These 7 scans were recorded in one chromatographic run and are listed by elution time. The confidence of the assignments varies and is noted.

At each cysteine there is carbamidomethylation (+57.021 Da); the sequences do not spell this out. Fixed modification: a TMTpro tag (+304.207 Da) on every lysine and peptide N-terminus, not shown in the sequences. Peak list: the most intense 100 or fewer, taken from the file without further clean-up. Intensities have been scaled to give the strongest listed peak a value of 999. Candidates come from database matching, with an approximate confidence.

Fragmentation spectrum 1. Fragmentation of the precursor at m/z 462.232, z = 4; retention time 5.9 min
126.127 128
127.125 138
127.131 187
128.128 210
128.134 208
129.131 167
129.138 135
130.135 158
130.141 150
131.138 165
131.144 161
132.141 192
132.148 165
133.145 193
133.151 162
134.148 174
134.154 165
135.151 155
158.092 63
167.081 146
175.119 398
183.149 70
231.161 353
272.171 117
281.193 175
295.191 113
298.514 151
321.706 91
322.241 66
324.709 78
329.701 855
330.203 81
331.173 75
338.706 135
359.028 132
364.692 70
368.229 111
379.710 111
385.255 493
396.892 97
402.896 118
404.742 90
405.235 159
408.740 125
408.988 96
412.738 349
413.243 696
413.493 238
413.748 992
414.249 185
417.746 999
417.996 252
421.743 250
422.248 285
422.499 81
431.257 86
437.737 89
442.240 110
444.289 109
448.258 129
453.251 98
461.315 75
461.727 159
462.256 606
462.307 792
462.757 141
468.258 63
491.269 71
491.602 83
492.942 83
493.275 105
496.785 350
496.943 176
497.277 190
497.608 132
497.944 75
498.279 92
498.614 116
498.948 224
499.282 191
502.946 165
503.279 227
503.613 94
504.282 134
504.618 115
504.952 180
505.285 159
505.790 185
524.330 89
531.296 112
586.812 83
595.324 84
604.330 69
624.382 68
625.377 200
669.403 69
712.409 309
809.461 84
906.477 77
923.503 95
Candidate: RQS(ph)PS(ph)PSTRPIR (99%)
Intensity explained: 44%; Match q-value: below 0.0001; Protein match: Serine/arginine repetitive matrix protein 1 (SRRM1, Q8IYB3)
Peak annotations: tag reporter at 126.127, tag reporter at 127.125, tag reporter at 127.131, tag reporter at 128.128, tag reporter at 128.134, tag reporter at 129.131, tag reporter at 129.138, tag reporter at 130.135, tag reporter at 130.141, tag reporter at 131.138, tag reporter at 131.144, tag reporter at 132.141, tag reporter at 132.148, tag reporter at 133.145, tag reporter at 133.151, tag reporter at 134.148, tag reporter at 134.154, tag reporter at 135.151, y1-NH3+ at 158.092, y1+ at 175.119, b1++ at 231.161, b2++ at 295.191, y5++ at 321.706, b3-H3PO4++ at 329.701, b3-H3PO4++ iso1 at 330.203, y3-NH3+ at 368.229, y3+ at 385.255, y7-H2O++ at 404.742, y7-NH3++ at 405.235, y7++ at 413.748, y7++ iso1 at 414.249, parent-H3PO4++++ at 437.737, internal-PSTR at 442.240, y8-H3PO4++ at 448.258, y9-H3PO4++ at 496.785, y4-NH3+ at 524.330, y5-NH3+ at 625.377, y6-NH3+ at 712.409, y7-NH3+ at 809.461

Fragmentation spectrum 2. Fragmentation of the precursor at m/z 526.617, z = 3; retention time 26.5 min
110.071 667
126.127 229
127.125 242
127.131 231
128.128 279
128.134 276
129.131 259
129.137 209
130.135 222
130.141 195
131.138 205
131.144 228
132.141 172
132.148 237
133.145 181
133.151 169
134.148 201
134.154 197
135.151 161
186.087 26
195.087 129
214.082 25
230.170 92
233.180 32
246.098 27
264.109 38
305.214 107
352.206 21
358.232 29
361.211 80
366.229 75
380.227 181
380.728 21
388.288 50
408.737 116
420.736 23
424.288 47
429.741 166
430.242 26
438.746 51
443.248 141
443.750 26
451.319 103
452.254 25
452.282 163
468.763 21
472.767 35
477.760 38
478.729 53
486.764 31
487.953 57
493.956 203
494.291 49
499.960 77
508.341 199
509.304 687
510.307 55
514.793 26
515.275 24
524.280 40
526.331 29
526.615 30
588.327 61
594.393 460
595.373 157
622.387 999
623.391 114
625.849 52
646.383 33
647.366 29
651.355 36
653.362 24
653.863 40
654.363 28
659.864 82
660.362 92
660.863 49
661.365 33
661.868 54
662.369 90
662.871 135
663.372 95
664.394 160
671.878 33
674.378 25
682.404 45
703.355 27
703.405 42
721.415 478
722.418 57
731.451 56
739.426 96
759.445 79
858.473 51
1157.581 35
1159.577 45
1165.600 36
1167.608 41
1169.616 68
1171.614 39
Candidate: FGLHGS(ph)SGK (99%)
Intensity explained: 81%; Protein match: Isoform 2 of Exocyst complex component 1 (EXOC1, Q9NV70-2)
Peak annotations: H immonium at 110.071, tag reporter at 126.127, tag reporter at 127.125, tag reporter at 127.131, tag reporter at 128.128, tag reporter at 128.134, tag reporter at 129.131, tag reporter at 129.137, tag reporter at 130.135, tag reporter at 130.141, tag reporter at 131.138, tag reporter at 131.144, tag reporter at 132.141, tag reporter at 132.148, tag reporter at 133.145, tag reporter at 133.151, tag reporter at 134.148, tag reporter at 134.154, tag reporter at 135.151, internal-HG at 195.087, cleaved tag at 305.214, y5-H3PO4++ at 361.211, b4++ at 380.227, b4++ iso1 at 380.728, b5++ at 408.737, a1+ at 424.288, y6-H3PO4++ at 429.741, y6-H3PO4++ iso1 at 430.242, b6-H3PO4++ at 443.248, b6-H3PO4++ iso1 at 443.750, y1+ at 451.319, b1+ at 452.282, y6++ at 478.729, b7-H3PO4++ at 486.764, parent-H3PO4+++ at 493.956, parent-H3PO4+++ iso1 at 494.291, y2+ at 508.341, b2+ at 509.304, b2+ iso1 at 510.307, y8-H3PO4++ at 514.793, b8-H3PO4++ at 515.275, parent+++ at 526.615, a3+ at 594.393, y3+ at 595.373, b3+ at 622.387, b3+ iso1 at 623.391, y4-H3PO4+ at 664.394, y5-H3PO4+ at 721.415, y5-H3PO4+ iso1 at 722.418, a4+ at 731.451, b4+ at 759.445, y6-H3PO4+ at 858.473

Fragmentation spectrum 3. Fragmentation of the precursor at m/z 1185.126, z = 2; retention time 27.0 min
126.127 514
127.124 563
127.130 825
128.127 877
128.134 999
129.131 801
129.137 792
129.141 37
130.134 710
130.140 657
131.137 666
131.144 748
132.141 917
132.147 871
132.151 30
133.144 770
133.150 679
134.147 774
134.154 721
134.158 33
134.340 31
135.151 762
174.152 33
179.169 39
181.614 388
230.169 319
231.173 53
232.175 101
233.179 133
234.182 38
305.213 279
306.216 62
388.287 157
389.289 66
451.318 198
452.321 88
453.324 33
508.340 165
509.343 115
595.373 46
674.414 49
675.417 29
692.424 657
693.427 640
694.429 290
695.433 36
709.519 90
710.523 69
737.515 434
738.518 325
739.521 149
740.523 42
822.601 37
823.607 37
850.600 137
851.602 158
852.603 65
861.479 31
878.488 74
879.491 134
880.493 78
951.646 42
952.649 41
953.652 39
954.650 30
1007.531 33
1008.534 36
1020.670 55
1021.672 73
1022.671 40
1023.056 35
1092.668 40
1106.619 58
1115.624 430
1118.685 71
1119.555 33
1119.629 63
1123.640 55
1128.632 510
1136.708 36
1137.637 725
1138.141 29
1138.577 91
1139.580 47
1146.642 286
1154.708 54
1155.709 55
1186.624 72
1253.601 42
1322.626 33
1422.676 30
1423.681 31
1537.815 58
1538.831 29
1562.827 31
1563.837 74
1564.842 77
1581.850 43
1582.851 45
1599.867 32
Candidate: KLTS(ph)DEEGEPSGK (98%)
Intensity explained: 74%; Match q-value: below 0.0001; Protein match: RNA polymerase-associated protein LEO1 (LEO1, Q8WVC0)
Peak annotations: tag reporter at 126.127, tag reporter at 127.124, tag reporter at 127.130, tag reporter at 128.127, tag reporter at 128.134, tag reporter at 129.131, tag reporter at 129.137, tag reporter at 129.141, tag reporter at 130.134, tag reporter at 130.140, tag reporter at 131.137, tag reporter at 131.144, tag reporter at 132.141, tag reporter at 132.147, tag reporter at 132.151, tag reporter at 133.144, tag reporter at 133.150, tag reporter at 134.147, tag reporter at 134.154, tag reporter at 134.158, tag reporter at 135.151, cleaved tag at 305.213, cleaved tag iso1 at 306.216, y1+ at 451.318, y1+ iso1 at 452.321, y1+ iso2 at 453.324, y2+ at 508.340, y2+ iso1 at 509.343, y3+ at 595.373, y4-H2O+ at 674.414, y4-H2O+ iso1 at 675.417, y4+ at 692.424, a1+ at 709.519, a1+ iso1 at 710.523, b1+ at 737.515, b1+ iso1 at 738.518, b1+ iso2 at 739.521, b1+ iso3 at 740.523, a2+ at 822.601, a2+ iso1 at 823.607, b2+ at 850.600, y6+ at 878.488, b3+ at 951.646, b3+ iso1 at 952.649, b3+ iso2 at 953.652, b3+ iso3 at 954.650, y7+ at 1007.531, y7+ iso1 at 1008.534, b4-H3PO4+ at 1020.670, y8-NH3+ at 1119.555

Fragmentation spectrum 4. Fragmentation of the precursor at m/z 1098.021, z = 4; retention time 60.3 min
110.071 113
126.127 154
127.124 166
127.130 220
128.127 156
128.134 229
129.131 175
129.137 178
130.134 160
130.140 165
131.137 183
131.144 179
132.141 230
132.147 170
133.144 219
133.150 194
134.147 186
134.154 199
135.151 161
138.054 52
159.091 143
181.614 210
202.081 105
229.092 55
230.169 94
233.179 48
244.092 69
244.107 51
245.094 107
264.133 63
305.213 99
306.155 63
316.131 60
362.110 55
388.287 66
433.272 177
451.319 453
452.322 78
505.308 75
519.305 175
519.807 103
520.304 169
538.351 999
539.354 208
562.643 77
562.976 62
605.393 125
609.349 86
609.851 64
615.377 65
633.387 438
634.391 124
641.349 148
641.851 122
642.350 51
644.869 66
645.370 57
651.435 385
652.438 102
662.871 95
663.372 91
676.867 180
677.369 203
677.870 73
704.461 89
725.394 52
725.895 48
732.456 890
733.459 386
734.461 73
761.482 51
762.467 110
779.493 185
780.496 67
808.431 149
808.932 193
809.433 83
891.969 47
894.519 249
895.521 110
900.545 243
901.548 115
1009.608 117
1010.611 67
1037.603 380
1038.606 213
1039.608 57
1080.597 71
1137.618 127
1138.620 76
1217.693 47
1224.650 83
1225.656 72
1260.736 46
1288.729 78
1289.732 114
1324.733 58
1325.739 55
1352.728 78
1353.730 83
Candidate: QSLVPAHPM(ox)APPS(ph)PSTTSSNNNSSSSSNSGWDQLSK (80%)
Peak annotations: H immonium at 110.071, tag reporter at 126.127, tag reporter at 127.124, tag reporter at 127.130, tag reporter at 128.127, tag reporter at 128.134, tag reporter at 129.131, tag reporter at 129.137, tag reporter at 130.134, tag reporter at 130.140, tag reporter at 131.137, tag reporter at 131.144, tag reporter at 132.141, tag reporter at 132.147, tag reporter at 133.144, tag reporter at 133.150, tag reporter at 134.147, tag reporter at 134.154, tag reporter at 135.151, W immonium at 159.091, internal-SN at 202.081, internal-NN at 229.092, internal-DQ at 244.092, internal-GW at 244.107, internal-PM(ox) at 245.094, cleaved tag at 305.213, internal-PAH at 306.155, internal-PM(ox)A at 316.131, internal-PPS(ph) at 362.110, b1+ at 433.272, y1+ at 451.319, y1+ iso1 at 452.322, b7++ at 519.305, b7++ iso1 at 519.807, y2+ at 538.351, y2+ iso1 at 539.354, a3+ at 605.393, b3-H2O+ at 615.377, b3+ at 633.387, b3+ iso1 at 634.391, b9++ at 641.349, b9++ iso1 at 641.851, b9++ iso2 at 642.350, y3+ at 651.435, y3+ iso1 at 652.438, b10++ at 676.867, b10++ iso1 at 677.369, b10++ iso2 at 677.870, a4+ at 704.461, b11++ at 725.394, b11++ iso1 at 725.895, b4+ at 732.456, b4+ iso1 at 733.459, b4+ iso2 at 734.461, y4-H2O+ at 761.482, y4-NH3+ at 762.467, y4+ at 779.493, y4+ iso1 at 780.496, b13-H3PO4++ at 808.431, b13-H3PO4++ iso1 at 808.932, b13-H3PO4++ iso2 at 809.433, y5+ at 894.519, y5+ iso1 at 895.521, b6+ at 900.545, b6+ iso1 at 901.548, a7+ at 1009.608, a7+ iso1 at 1010.611, b7+ at 1037.603, b7+ iso1 at 1038.606, b7+ iso2 at 1039.608, y6+ at 1080.597, y7+ at 1137.618, y7+ iso1 at 1138.620, b9-CH4SO+ at 1217.693, y8+ at 1224.650, y8+ iso1 at 1225.656, b10-CH4SO+ at 1288.729, b10-CH4SO+ iso1 at 1289.732, a10+ at 1324.733, a10+ iso1 at 1325.739, b10+ at 1352.728, b10+ iso1 at 1353.730

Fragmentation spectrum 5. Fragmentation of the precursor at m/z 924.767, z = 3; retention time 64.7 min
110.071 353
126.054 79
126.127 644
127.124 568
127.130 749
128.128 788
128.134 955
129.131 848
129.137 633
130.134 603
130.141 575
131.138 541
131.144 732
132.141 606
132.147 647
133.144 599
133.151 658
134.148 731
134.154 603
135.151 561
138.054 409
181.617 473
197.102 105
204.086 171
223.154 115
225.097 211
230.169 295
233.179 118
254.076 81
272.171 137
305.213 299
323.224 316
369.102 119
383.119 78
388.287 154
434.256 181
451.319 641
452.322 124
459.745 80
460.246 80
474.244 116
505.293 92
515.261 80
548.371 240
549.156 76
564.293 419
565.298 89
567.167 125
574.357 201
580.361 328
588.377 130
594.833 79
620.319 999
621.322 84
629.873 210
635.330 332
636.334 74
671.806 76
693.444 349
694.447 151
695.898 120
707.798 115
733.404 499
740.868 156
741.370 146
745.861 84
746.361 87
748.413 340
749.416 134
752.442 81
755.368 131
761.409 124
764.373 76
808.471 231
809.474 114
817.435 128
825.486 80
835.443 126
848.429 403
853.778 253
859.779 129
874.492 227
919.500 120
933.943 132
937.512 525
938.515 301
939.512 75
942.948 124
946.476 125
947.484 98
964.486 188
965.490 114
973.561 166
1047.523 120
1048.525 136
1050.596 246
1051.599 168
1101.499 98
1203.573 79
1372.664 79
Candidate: GSDALSETS(ph)S(ph)VSHIEDLEK (35%) / GSDALSETSS(ph)VS(ph)HIEDLEK (25%) / GSDALSETS(ph)SVS(ph)HIEDLEK (20%) / GSDALSET(ph)SS(ph)VSHIEDLEK (5%)
Protein match: Pyridoxal-dependent decarboxylase domain-containing protein 1 (PDXDC1, Q6P996)
Peak annotations for the first candidate: H immonium at 110.071, tag reporter at 126.127, tag reporter at 127.124, tag reporter at 127.130, tag reporter at 128.128, tag reporter at 128.134, tag reporter at 129.131, tag reporter at 129.137, tag reporter at 130.134, tag reporter at 130.141, tag reporter at 131.138, tag reporter at 131.144, tag reporter at 132.141, tag reporter at 132.147, tag reporter at 133.144, tag reporter at 133.151, tag reporter at 134.148, tag reporter at 134.154, tag reporter at 135.151, cleaved tag at 305.213, y1+ at 451.319, y1+ iso1 at 452.322, b3+ at 564.293, b3+ iso1 at 565.298, y2+ at 580.361, b4+ at 635.330, b4+ iso1 at 636.334, y3+ at 693.444, y3+ iso1 at 694.447, b5+ at 748.413, b5+ iso1 at 749.416, y4+ at 808.471, y4+ iso1 at 809.474, b6-H2O+ at 817.435, b6+ at 835.443, y5-H2O+ at 919.500, y5+ at 937.512, y5+ iso1 at 938.515, y5+ iso2 at 939.512, b7-H2O+ at 946.476, b7-H2O+ iso1 at 947.484, b7+ at 964.486, b7+ iso1 at 965.490, b8-H2O+ at 1047.523, b8-H2O+ iso1 at 1048.525, y6+ at 1050.596, y6+ iso1 at 1051.599

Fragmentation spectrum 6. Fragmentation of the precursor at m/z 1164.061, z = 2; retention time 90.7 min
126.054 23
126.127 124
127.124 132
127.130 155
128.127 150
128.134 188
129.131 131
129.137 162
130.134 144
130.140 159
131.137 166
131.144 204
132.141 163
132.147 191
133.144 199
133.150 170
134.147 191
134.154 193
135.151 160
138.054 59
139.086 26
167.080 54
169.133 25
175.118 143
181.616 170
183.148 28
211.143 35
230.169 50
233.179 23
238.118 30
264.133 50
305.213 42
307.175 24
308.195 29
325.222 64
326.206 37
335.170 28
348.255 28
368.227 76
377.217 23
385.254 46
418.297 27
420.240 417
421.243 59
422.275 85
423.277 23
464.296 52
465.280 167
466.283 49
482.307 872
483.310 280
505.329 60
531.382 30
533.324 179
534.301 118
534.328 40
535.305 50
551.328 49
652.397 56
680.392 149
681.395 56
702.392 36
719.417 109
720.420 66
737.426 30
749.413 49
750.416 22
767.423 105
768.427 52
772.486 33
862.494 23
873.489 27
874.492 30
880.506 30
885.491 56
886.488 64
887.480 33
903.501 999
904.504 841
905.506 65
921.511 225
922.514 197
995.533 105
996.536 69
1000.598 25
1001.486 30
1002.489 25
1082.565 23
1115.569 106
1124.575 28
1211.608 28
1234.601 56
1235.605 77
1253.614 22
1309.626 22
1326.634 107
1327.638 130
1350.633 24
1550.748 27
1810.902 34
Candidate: DLFSLDSEDPSPAS(ph)PPLR (95%)
Intensity explained: 81%; Protein match: PAXIP1-associated glutamate-rich protein 1 (PAGR1, Q9BTK6)
Peak annotations: tag reporter at 126.127, tag reporter at 127.124, tag reporter at 127.130, tag reporter at 128.127, tag reporter at 128.134, tag reporter at 129.131, tag reporter at 129.137, tag reporter at 130.134, tag reporter at 130.140, tag reporter at 131.137, tag reporter at 131.144, tag reporter at 132.141, tag reporter at 132.147, tag reporter at 133.144, tag reporter at 133.150, tag reporter at 134.147, tag reporter at 134.154, tag reporter at 135.151, y1+ at 175.118, internal-PL-CO at 183.148, internal-PL at 211.143, cleaved tag at 305.213, internal-PPL at 308.195, y3-NH3+ at 368.227, y3+ at 385.254, b1+ at 420.240, b1+ iso1 at 421.243, y4-H2O+ at 464.296, y4-NH3+ at 465.280, y4-NH3+ iso1 at 466.283, y4+ at 482.307, y4+ iso1 at 483.310, a2+ at 505.329, b2+ at 533.324, b2+ iso1 at 534.328, y5-H3PO4+ at 551.328, a3+ at 652.397, b3+ at 680.392, b3+ iso1 at 681.395, y7-H3PO4+ at 719.417, y7-H3PO4+ iso1 at 720.420, b4-H2O+ at 749.413, b4-H2O+ iso1 at 750.416, b4+ at 767.423, b4+ iso1 at 768.427, b5-H2O+ at 862.494, b5+ at 880.506, y9-H3PO4+ at 903.501, y9-H3PO4+ iso1 at 904.504, y9-H3PO4+ iso2 at 905.506, b6+ at 995.533, b6+ iso1 at 996.536, y9+ at 1001.486, y9+ iso1 at 1002.489, b7+ at 1082.565, b8+ at 1211.608, y12-H3PO4+ at 1234.601, y12-H3PO4+ iso1 at 1235.605, b9+ at 1326.634, b9+ iso1 at 1327.638

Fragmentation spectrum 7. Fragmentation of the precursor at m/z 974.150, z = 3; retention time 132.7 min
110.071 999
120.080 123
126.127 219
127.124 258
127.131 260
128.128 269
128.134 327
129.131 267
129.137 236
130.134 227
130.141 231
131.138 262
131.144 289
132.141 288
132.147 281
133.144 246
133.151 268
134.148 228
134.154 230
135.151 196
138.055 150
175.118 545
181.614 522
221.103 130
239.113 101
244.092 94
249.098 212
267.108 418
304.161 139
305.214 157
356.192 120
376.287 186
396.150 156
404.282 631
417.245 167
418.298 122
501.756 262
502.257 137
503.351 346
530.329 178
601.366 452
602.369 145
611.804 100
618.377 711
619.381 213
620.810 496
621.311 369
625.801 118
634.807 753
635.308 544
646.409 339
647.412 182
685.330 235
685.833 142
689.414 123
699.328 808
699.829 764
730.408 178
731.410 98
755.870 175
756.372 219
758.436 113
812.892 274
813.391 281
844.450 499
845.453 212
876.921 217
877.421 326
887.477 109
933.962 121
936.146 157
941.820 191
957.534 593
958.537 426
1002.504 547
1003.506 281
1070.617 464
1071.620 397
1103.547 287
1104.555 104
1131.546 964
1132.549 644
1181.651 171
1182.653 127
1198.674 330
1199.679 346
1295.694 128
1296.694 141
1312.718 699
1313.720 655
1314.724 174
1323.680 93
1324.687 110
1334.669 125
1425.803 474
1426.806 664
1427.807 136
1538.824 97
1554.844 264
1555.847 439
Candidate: VVDAS(ph)EDEHELNQLLNEALLER (99%)
Intensity explained: 84%; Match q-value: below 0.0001; Protein match: Adenylate cyclase type 3 (ADCY3, O60266)
Peak annotations: H immonium at 110.071, tag reporter at 126.127, tag reporter at 127.124, tag reporter at 127.131, tag reporter at 128.128, tag reporter at 128.134, tag reporter at 129.131, tag reporter at 129.137, tag reporter at 130.134, tag reporter at 130.141, tag reporter at 131.138, tag reporter at 131.144, tag reporter at 132.141, tag reporter at 132.147, tag reporter at 133.144, tag reporter at 133.151, tag reporter at 134.148, tag reporter at 134.154, tag reporter at 135.151, y1+ at 175.118, internal-EH-CO at 239.113, internal-NE at 244.092, internal-EH-H2O at 249.098, internal-EH at 267.108, y2+ at 304.161, cleaved tag at 305.214, internal-LNQ at 356.192, a1+ at 376.287, internal-EHE at 396.150, b1+ at 404.282, y3+ at 417.245, b2+ at 503.351, y4+ at 530.329, y5+ at 601.366, y5+ iso1 at 602.369, b3+ at 618.377, b3+ iso1 at 619.381, b9-H3PO4++ at 634.807, b9-H3PO4++ iso1 at 635.308, b4+ at 689.414, b10-H3PO4++ at 699.328, b10-H3PO4++ iso1 at 699.829, y6+ at 730.408, y6+ iso1 at 731.410, b11-H3PO4++ at 755.870, b11-H3PO4++ iso1 at 756.372, b5-H3PO4+ at 758.436, b12-H3PO4++ at 812.892, b12-H3PO4++ iso1 at 813.391, y7+ at 844.450, y7+ iso1 at 845.453, b13-H3PO4++ at 876.921, b13-H3PO4++ iso1 at 877.421, b6-H3PO4+ at 887.477, y8+ at 957.534, y8+ iso1 at 958.537, b7-H3PO4+ at 1002.504, b7-H3PO4+ iso1 at 1003.506, y9+ at 1070.617, y9+ iso1 at 1071.620, b8-H3PO4+ at 1131.546, b8-H3PO4+ iso1 at 1132.549, y10-NH3+ at 1181.651, y10-NH3+ iso1 at 1182.653, y10+ at 1198.674, y10+ iso1 at 1199.679, y11-NH3+ at 1295.694, y11-NH3+ iso1 at 1296.694, y11+ at 1312.718, y11+ iso1 at 1313.720, y11+ iso2 at 1314.724, y12+ at 1425.803, y12+ iso1 at 1426.806, y12+ iso2 at 1427.807, y13+ at 1554.844, y13+ iso1 at 1555.847

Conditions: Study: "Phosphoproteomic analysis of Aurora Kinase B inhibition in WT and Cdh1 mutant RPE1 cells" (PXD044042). The biological material was derived from Homo sapiens. Urea lysis, reduction/alkylation, LysC/trypsin digestion, TMT16 labelling, pooling, Fe-NTA phosphopeptide enrichment, StageTip desalting; hrMS2 on Orbitrap Eclipse (flow-through fractionated by basic reverse phase for RTS-SPS-MS3). Sample details: strain: RPE1; material: cells; tmt mix: wild type and Cdh1 mutant, barasertib and untreated. Digestion enzyme: trypsin. Recorded with HCD fragmentation (instrument: Orbitrap Eclipse).